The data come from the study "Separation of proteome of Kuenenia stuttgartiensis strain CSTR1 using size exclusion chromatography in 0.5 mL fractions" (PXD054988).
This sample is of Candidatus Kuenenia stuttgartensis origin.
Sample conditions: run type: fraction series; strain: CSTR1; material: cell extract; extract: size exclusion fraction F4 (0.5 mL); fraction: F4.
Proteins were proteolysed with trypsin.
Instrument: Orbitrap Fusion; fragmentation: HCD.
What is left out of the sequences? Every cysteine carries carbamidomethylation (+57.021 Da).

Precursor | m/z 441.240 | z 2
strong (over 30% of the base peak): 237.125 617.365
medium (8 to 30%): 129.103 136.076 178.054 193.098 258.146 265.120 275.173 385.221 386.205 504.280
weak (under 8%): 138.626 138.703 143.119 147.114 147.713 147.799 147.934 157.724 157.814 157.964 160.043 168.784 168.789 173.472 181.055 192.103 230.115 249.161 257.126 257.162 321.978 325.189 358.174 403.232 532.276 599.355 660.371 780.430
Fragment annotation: y1-H2O = 129.10, imm Y = 136.08, y1 = 147.11, int TQ = 230.12, a2 = 237.13, int QQ = 257.13, y2-H2O = 257.16, y2-NH3 = 258.15, b2 = 265.12, y2 = 275.17, int TQQ = 358.17, y3-H2O = 385.22, y3-NH3 = 386.21, y3 = 403.23, y4 = 504.28, y5-H2O = 599.36, y5 = 617.37, y6 = 780.43
Likeliest peptide: TYLTQQK, 0.65; alternatively TYLTQAGK, 0.30
Observed mass: 880.465 Da